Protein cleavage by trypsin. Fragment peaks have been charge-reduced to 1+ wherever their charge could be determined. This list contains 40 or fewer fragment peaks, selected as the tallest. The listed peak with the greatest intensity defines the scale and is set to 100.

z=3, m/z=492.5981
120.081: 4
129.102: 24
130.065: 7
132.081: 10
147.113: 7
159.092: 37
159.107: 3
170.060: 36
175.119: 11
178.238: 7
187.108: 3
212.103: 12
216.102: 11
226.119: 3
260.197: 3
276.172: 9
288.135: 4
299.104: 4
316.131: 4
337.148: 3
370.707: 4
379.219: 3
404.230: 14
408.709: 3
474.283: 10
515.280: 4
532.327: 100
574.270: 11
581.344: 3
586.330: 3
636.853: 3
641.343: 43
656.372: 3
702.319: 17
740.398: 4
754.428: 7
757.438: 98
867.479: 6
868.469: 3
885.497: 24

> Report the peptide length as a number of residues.
11 residues.

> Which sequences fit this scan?
WEFKQPQPFLR
Assignment confidence: very high

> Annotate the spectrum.
immonium F: 120.08
immonium W: 159.09
y1: 175.12
internal QP: 226.12
internal FK: 276.17
a2: 288.14
b2: 316.13
y6-NH3++: 370.71
y6++: 379.22
internal FKQ: 404.23
b6++: 408.71
y4: 532.33
b4-NH3: 574.27
y6: 757.44
y7-NH3: 868.47
y7: 885.50

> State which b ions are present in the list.
b2 and b6.

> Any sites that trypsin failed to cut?
Yes, 1; the enzyme did not cut after K4.